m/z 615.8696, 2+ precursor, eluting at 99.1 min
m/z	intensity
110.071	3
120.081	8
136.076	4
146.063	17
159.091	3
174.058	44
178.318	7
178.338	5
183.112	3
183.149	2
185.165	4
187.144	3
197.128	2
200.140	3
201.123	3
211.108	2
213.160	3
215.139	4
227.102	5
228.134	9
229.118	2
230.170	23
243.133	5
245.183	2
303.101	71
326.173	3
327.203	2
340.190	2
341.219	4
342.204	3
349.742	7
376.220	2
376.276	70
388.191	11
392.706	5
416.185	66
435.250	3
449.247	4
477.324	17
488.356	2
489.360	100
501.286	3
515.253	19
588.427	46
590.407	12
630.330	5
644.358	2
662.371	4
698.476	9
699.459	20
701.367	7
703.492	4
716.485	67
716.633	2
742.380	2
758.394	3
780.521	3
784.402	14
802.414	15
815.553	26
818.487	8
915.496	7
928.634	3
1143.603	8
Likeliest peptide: [Acetyl]-MELVQVLK[TMT6plex]
Confidence: high, 99%
Modified residues: acetylation on the N-terminus and a TMT 6/10/11-plex tag on K8 | Formula: C53[13C]4H100N11[15N]O15S | Mass error: -0.8 ppm | Cleavages seen: 7 of 7 | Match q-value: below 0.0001 | From protein: NADH dehydrogenase [ubiquinone] 1 alpha subcomplex subunit 12 (NDUFA12, Q9UI09) | Location: 1-8 | Protein's organism: Homo sapiens
Fragment annotation: y1 (376.276), y2 (489.360), y3 (588.427), y4 (716.485), y5 (815.553), y6 (928.634), b1 (174.058), b2 (303.101), b3 (416.185), b4 (515.253), b6 (742.380), y4-18 (698.476), y4-17 (699.459), a1 (146.063), a3 (388.191), int LV-28 (185.165), int VQ-28 (200.140), int LV (213.160), int EL-28 (215.139), int VQ (228.134), int EL (243.133), int VQV (327.203), int LVQ (341.219), int ELV (342.204), whole tag (230.170)

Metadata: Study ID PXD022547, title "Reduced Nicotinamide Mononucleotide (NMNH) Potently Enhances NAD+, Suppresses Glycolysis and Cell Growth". Sampled organism(s): Homo sapiens. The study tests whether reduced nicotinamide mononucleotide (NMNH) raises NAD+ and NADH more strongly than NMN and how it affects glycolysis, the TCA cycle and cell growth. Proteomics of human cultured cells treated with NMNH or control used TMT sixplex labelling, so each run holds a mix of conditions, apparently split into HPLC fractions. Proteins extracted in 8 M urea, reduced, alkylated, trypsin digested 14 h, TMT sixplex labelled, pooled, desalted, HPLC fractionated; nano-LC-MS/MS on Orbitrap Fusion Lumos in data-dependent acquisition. The peptides result from digestion with trypsin. Precursors were fragmented using HCD; instrument: Orbitrap Fusion Lumos.